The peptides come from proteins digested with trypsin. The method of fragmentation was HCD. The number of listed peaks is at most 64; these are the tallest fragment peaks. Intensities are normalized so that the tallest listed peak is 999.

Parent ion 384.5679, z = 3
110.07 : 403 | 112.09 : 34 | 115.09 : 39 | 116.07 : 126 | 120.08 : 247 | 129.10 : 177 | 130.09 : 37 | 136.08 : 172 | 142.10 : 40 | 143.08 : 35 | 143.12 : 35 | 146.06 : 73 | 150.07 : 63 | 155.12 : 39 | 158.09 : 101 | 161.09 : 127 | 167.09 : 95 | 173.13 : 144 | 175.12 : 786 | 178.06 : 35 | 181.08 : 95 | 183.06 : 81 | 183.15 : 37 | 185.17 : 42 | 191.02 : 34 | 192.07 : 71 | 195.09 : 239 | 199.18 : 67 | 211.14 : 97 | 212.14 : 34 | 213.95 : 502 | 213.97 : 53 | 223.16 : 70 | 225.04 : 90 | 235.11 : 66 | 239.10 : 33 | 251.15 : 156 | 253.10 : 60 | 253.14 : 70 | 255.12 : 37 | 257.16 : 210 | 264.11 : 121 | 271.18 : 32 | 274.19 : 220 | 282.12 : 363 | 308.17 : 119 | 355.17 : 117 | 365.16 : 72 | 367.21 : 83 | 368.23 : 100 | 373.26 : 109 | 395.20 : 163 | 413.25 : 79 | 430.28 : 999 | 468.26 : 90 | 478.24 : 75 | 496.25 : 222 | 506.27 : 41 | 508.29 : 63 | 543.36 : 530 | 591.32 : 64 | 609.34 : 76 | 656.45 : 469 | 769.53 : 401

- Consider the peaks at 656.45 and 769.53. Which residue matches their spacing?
  The match is leucine or isoleucine (L/I): gap 113.08, residue mass 113.08.

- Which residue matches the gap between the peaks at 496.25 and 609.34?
  Gap 113.09: leucine or isoleucine (L/I), residue mass 113.08.

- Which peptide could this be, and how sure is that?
    TSGHLLLGVVR | 0.99

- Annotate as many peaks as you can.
  110.07: imm(H); 112.09: imm(R-NH3); 158.09: y1-NH3; 161.09: a2; 167.09: int GH-CO; 175.12: y1; 195.09: int GH; 223.16: int HL-CO; 251.15: int HL; 257.16: y2-NH3; 264.11: int SGH-H2O; 274.19: y2; 282.12: int SGH; 308.17: int GHL; 365.16: b4-H2O; 373.26: y3; 395.20: int SGHL; 413.25: y4-NH3; 430.28: y4; 468.26: a5; 478.24: b5-H2O; 496.25: b5; 543.36: y5; 591.32: b6-H2O; 609.34: b6; 656.45: y6; 769.53: y7